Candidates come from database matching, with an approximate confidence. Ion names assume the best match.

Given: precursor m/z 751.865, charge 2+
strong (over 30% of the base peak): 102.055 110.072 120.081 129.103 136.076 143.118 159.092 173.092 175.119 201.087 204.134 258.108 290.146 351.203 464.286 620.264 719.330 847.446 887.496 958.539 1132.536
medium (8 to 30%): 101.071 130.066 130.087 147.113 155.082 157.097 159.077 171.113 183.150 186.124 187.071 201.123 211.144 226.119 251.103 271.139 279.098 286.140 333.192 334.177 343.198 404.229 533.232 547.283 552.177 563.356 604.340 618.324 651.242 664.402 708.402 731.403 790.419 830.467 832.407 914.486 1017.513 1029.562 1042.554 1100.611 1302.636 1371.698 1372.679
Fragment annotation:
- imm. E, 102.055
- imm. F, 120.081
- y1-H2O, 129.103
- y1-NH3, 130.087
- imm. Y, 136.076
- GL-CO internal, 143.118
- y1, 147.113
- EG-CO internal, 159.077
- GL internal, 171.113
- a2, 173.092
- y2-H2O, 186.124
- EG internal, 187.071
- b2, 201.087
- TV internal, 201.123
- y2, 204.134
- SY internal, 251.103
- b3, 258.108
- GLD internal, 286.140
- y3-H2O, 333.192
- y3-NH3, 334.177
- y3, 351.203
- y4, 464.286
- y5, 563.356
- y6, 664.402
- y9, 1017.513
- y10, 1132.536
- y12, 1302.636
ID: AEGLDCSYTVLFGK, 99%
Mods: none | Elemental formula: C67H103N15O22S | Monoisotopic mass: 1501.7123 Da | Bonds covered: 10 of 13 | Protein match: DNA oxidative demethylase ALKBH2 (ALKBH2, Q6NS38) | Residues: 62-75 | Organism: Homo sapiens | Neutral mass: 1501.715 Da | Stretches of unproven order: A1-E2, C6-Y8

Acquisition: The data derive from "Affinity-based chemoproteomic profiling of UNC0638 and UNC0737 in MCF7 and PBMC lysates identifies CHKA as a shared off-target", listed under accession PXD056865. The sample comes from Homo sapiens. The sample: strain: MCF7; material: whole cell lysate; extract: affinity pull-down on immobilised UNC0965 (biotinylated UNC0638). Digestion of the proteins employed trypsin. Source instrument: Q Exactive. Multiply charged fragments may be listed at their singly charged m/z, since the data were charge-deconvoluted.